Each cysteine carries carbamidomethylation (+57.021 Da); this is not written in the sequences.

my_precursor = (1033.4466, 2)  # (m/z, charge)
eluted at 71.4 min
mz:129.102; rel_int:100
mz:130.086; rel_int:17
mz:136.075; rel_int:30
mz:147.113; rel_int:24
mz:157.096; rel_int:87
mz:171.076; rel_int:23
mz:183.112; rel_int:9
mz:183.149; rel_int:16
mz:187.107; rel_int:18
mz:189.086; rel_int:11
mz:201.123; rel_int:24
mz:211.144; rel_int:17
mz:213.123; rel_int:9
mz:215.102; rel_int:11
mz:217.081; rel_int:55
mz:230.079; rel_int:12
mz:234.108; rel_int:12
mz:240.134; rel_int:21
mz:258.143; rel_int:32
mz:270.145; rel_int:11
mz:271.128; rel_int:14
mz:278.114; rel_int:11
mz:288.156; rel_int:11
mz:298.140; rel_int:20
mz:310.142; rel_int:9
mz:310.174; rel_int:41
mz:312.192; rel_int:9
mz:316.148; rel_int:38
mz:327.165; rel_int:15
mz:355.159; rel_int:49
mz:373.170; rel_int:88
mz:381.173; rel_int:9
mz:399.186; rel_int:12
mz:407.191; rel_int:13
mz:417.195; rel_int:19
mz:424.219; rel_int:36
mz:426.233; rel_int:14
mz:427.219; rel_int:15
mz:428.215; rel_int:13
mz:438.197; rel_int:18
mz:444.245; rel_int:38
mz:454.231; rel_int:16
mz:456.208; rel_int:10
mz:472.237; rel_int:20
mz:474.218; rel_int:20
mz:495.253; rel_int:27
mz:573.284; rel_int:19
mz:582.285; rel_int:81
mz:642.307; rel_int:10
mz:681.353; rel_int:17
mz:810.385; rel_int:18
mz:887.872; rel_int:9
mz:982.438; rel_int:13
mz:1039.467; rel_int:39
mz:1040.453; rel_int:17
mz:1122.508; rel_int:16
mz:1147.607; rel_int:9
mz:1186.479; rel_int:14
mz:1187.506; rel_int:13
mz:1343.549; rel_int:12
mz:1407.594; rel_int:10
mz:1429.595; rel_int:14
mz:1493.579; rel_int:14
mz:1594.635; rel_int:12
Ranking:
#1 GVTDVTSGYM(+15.99)GGDEVSANYK: 99%
Modifications: oxidation on M10 | Theoretical neutral mass: 2064.8946 Da | Precursor mass error: -7.7 ppm | Share of listed intensity explained: 72% | Backbone bonds with an ion: 13 of 19 | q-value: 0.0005 | Measured neutral mass: 2064.879 Da
Fragment annotation:
mz:129.102; rel_int:100; id:a2
mz:130.086; rel_int:17; id:y1-NH3
mz:136.075; rel_int:30; id:Imm-Y
mz:147.113; rel_int:24; id:y1
mz:157.096; rel_int:87; id:b2
mz:171.076; rel_int:23; id:int TS-H2O
mz:183.112; rel_int:9; id:int VT-H2O
mz:183.149; rel_int:16; id:unassigned
mz:187.107; rel_int:18; id:int VS
mz:189.086; rel_int:11; id:int TS
mz:201.123; rel_int:24; id:int VT
mz:211.144; rel_int:17; id:unassigned
mz:213.123; rel_int:9; id:unassigned
mz:215.102; rel_int:11; id:int DV
mz:217.081; rel_int:55; id:int TD
mz:230.079; rel_int:12; id:unassigned
mz:234.108; rel_int:12; id:unassigned
mz:240.134; rel_int:21; id:b3-H2O
mz:258.143; rel_int:32; id:b3
mz:270.145; rel_int:11; id:unassigned
mz:271.128; rel_int:14; id:unassigned
mz:278.114; rel_int:11; id:int NY
mz:288.156; rel_int:11; id:unassigned
mz:298.140; rel_int:20; id:int VTD-H2O
mz:310.142; rel_int:9; id:unassigned
mz:310.174; rel_int:41; id:y2
mz:312.192; rel_int:9; id:unassigned
mz:316.148; rel_int:38; id:int VTD
mz:327.165; rel_int:15; id:unassigned
mz:355.159; rel_int:49; id:b4-H2O
mz:373.170; rel_int:88; id:b4
mz:381.173; rel_int:9; id:unassigned
mz:399.186; rel_int:12; id:unassigned
mz:407.191; rel_int:13; id:y3-NH3
mz:417.195; rel_int:19; id:int TDVT
mz:424.219; rel_int:36; id:y3
mz:426.233; rel_int:14; id:unassigned
mz:427.219; rel_int:15; id:unassigned
mz:428.215; rel_int:13; id:unassigned
mz:438.197; rel_int:18; id:unassigned
mz:444.245; rel_int:38; id:a5
mz:454.231; rel_int:16; id:b5-H2O
mz:456.208; rel_int:10; id:unassigned
mz:472.237; rel_int:20; id:b5
mz:474.218; rel_int:20; id:unassigned
mz:495.253; rel_int:27; id:y4
mz:573.284; rel_int:19; id:b6
mz:582.285; rel_int:81; id:y5
mz:642.307; rel_int:10; id:b7-H2O
mz:681.353; rel_int:17; id:y6
mz:810.385; rel_int:18; id:unassigned
mz:887.872; rel_int:9; id:unassigned
mz:982.438; rel_int:13; id:y9
mz:1039.467; rel_int:39; id:y10
mz:1040.453; rel_int:17; id:unassigned
mz:1122.508; rel_int:16; id:unassigned
mz:1147.607; rel_int:9; id:unassigned
mz:1186.479; rel_int:14; id:unassigned
mz:1187.506; rel_int:13; id:unassigned
mz:1343.549; rel_int:12; id:unassigned
mz:1407.594; rel_int:10; id:unassigned
mz:1429.595; rel_int:14; id:unassigned
mz:1493.579; rel_int:14; id:unassigned
mz:1594.635; rel_int:12; id:unassigned

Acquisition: The digesting enzyme was trypsin. Recorded with HCD fragmentation (instrument: Q Exactive).